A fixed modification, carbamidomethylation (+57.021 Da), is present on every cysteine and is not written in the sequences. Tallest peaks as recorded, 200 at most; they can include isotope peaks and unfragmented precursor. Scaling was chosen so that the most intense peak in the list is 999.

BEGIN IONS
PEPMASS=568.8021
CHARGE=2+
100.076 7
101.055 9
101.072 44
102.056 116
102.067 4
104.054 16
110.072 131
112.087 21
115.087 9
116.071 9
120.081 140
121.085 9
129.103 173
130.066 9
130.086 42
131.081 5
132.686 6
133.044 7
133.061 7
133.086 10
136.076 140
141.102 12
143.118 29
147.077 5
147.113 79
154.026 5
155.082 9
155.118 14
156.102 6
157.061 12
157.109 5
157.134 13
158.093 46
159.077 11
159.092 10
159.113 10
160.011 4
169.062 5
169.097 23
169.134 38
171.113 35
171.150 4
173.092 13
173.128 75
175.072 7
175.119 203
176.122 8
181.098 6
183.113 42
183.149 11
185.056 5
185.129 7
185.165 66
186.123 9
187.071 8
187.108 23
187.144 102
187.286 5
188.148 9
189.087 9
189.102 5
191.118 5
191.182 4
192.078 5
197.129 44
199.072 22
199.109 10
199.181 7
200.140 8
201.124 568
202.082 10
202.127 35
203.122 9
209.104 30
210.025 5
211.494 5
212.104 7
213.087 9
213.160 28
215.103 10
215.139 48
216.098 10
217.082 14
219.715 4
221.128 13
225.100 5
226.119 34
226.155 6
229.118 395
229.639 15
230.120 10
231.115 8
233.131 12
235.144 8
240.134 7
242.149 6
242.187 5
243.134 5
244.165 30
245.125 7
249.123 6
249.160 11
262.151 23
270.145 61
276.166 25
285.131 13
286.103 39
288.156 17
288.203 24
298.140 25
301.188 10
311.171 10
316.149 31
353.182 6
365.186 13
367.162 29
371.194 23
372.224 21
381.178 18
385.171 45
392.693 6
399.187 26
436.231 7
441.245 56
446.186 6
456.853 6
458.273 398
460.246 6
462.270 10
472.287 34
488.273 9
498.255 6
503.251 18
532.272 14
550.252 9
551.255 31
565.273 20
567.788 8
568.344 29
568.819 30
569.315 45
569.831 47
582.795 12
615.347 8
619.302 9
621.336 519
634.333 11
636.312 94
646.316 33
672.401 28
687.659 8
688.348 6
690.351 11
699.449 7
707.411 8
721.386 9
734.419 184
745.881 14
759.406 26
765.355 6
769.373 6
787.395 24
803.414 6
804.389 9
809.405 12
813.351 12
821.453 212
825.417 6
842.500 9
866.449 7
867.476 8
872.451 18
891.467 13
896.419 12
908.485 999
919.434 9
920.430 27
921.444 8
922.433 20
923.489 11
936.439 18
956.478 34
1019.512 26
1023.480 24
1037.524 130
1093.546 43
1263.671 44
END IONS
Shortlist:
1. VESSIYPVSR (almost certain, 99%)
Modified residues: none
Molecular formula: C50H81N13O17
Matched intensity: 60%
Bond coverage: 8 of 9
Source protein: DAGKc domain-containing protein (Tb07.27M11.420, Q57WS6)
Residues: 127-136
Organism: Trypanosoma brucei
Neutral mass: 1135.590 Da
Residues the ladder does not order: P7-V8
Marked peaks:
- y8, 908.49
- a2, 201.12
- y5, 621.34
- y4, 458.27
- b2, 229.12
- y7, 821.45
- y1, 175.12
- y6, 734.42
- imm. Y, 136.08
- y9, 1037.52
- imm. E, 102.06
- y4-NH3, 441.25
- y1-NH3, 158.09
- b4-H2O, 385.17
- int PV, 197.13
- int PV-CO, 169.13
- a2 isotope, 202.13
- b3, 316.15
- y9-H2O, 1019.51
- b3-H2O, 298.14
- y2, 262.15
- int VS-H2O, 169.10
- int VS, 187.11
- int ES-H2O, 199.07
- imm. R-NH3, 112.09
- a3, 288.16
- int ES, 217.08
- int SS-H2O, 157.06
- int VS-CO, 159.11
- y5++, 311.17
- b2 isotope, 230.12
- int ES-CO, 189.09
- y1 isotope, 176.12
- int SS, 175.07
- y2-NH3, 245.13
- b5-H2O, 498.26
- int SS-CO, 147.08
- y1-H2O, 157.11

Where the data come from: The sample was obtained from Trypanosoma brucei. Proteolytic enzyme: trypsin. Run on Q Exactive. Multiply charged fragments may be listed at their singly charged m/z, since the data were charge-deconvoluted.